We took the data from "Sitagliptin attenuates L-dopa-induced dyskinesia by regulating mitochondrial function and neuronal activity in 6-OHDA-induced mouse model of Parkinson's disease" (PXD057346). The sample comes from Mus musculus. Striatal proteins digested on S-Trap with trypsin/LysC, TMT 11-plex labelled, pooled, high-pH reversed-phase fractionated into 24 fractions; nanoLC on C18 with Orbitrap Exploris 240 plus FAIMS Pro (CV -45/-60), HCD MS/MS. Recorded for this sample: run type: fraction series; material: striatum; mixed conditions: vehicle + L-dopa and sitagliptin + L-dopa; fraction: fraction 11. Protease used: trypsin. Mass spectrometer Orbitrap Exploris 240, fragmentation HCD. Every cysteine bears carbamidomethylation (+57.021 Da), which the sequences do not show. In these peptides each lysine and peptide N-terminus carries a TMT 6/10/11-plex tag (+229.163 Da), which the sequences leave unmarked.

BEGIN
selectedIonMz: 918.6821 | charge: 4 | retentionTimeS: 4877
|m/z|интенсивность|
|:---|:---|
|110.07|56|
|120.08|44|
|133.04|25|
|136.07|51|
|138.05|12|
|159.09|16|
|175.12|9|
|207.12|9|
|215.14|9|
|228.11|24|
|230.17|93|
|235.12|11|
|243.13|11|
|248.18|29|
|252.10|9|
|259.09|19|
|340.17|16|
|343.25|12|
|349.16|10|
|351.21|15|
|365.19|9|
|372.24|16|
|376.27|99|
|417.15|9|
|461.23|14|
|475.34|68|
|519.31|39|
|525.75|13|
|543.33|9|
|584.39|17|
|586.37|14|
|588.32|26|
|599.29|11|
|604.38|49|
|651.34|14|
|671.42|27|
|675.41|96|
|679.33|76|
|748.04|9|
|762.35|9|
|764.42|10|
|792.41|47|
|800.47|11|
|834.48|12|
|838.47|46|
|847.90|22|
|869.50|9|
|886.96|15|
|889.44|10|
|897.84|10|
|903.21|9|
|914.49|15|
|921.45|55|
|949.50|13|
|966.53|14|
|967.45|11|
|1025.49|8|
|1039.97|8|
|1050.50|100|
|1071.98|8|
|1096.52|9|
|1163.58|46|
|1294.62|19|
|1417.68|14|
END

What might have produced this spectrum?
AAFCLEELMM[+15.9949]TNPHNHLYCQQYAEVK
Assignment confidence: fairly confident, 90%
Also possible: AAFCLEELM[+15.9949]MTNPHNHLYCQQYAEVK, doubtful, 5%
Too few site-determining ions to place the modification firmly.

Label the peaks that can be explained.
y1: 376.27
y2: 475.34
y3: 604.38
y4: 675.41
y5: 838.47
y6: 966.53
y9: 1417.68
b2: 372.24
b3: 519.31
b4: 679.33
b5: 792.41
b6: 921.45
b7: 1050.50
b8: 1163.58
b9: 1294.62
y3-H2O: 586.37
y6-NH3: 949.50
a4: 651.34
a5: 764.42
int PH-CO: 207.12
int LE-CO: 215.14
int PH: 235.12
int LE: 243.13
int HN: 252.10
int EE: 259.09
int NPH: 349.16
int NHL: 365.19
int CQQ: 417.15
int PHNHL: 599.29
int PHNHLY: 762.35
immonium H: 110.07
immonium F: 120.08
immonium C(cam): 133.04
immonium Y: 136.07
intact tag: 230.17

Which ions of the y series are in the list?
y1, y2, y3, y4, y5, y6 and y9.

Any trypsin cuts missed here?
None were missed.

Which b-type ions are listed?
b2, b3, b4, b5, b6, b7, b8 and b9.